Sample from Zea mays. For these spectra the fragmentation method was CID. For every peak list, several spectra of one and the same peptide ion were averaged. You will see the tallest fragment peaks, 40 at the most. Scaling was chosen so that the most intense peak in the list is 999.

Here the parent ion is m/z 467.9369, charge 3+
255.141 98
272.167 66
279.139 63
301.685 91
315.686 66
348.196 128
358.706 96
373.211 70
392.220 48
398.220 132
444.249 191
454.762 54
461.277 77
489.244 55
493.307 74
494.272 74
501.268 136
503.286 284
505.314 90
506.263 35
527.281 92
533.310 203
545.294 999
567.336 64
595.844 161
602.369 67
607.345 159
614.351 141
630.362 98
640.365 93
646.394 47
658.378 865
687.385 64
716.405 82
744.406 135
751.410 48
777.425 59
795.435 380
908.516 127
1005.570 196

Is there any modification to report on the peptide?
No, none.

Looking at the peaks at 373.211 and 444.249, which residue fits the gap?
It works out to 71.038, which fits alanine (A) (residue mass 71.037).

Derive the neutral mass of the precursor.
1400.789 Da, found by subtracting 1.00728 from the m/z and multiplying the difference by 3.

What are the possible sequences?
GGPGKPLHLTATPR
P(correct): 99%

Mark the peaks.
255.141 y2-NH3; 272.167 y2; 348.196 int(PLH); 373.211 y3; 398.220 y7++; 444.249 y4; 454.762 y8++; 461.277 int(PLHL); 493.307 int(PGKPL); 503.286 y9++; 527.281 y5-H2O; 545.294 y5; 567.336 y10++; 595.844 y11++; 607.345 b7; 630.362 int(PGKPLH); 640.365 y6-H2O; 658.378 y6; 716.405 a8; 744.406 b8; 777.425 y7-H2O; 795.435 y7; 908.516 y8; 1005.570 y9

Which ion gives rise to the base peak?
The m/z 545.294 peak is y5, meaning the last 5 residues (TATPR), charge 1+.

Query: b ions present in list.
b7 and b8.

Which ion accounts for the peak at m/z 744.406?
At m/z 744.406: b8, corresponding to the first 8 residues (GGPGKPLH), charge 1+.